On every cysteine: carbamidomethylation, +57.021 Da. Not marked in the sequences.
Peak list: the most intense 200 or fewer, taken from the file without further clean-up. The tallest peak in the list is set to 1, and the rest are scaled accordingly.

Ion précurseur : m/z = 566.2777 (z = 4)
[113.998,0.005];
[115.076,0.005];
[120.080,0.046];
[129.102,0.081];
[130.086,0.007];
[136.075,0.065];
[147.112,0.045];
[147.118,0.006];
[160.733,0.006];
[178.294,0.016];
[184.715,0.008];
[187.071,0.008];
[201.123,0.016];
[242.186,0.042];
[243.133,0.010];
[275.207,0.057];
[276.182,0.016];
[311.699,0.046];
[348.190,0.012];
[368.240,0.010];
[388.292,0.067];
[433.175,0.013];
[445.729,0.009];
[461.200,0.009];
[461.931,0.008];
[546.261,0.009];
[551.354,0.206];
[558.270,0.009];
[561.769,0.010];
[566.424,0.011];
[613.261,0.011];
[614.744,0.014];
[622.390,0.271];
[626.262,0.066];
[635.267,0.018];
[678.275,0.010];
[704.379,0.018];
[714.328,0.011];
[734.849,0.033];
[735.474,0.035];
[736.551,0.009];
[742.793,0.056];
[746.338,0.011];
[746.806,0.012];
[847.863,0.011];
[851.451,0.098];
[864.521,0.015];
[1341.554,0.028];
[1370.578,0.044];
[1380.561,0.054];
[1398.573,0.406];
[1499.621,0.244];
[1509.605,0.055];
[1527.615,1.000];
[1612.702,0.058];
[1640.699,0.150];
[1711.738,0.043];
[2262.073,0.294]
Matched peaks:
129.102  y(1)-H2O
130.086  y(1)-NH3
136.075  imm Y
147.112  y(1)
187.071  b(2)
201.123  int SL
242.186  int LK
243.133  int IE
275.207  y(2)
276.182  y(4)++
311.699  y(5)++
348.190  int LAY
368.240  y(6)++
388.292  y(3)
551.354  y(4)
561.769  parent-H2O++++
622.390  y(5)
735.474  y(6)
864.521  y(7)
1370.578  a(12)
1380.561  b(12)-H2O
1398.573  b(12)
1499.621  a(13)
1509.605  b(13)-H2O
1527.615  b(13)
1612.702  a(14)
1640.699  b(14)
1711.738  b(15)
2262.073  parent
Best match: ADLEMQIESLTEELAYLKK, carrying a calcium ion in place of two protons (+37.947 Da) at an undetermined site (confidence 40%)
Measured neutral mass: 2261.082 Da

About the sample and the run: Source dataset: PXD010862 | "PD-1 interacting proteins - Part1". The sample is from Mus musculus. Sample details: material: CD4+ effector T cells; extract: Strep-Tactin affinity purification of PD-1 complexes. enzyme=trypsin. Source instrument: Orbitrap Fusion Lumos. Fragments with a clear isotope pattern were recalculated as singly charged ions.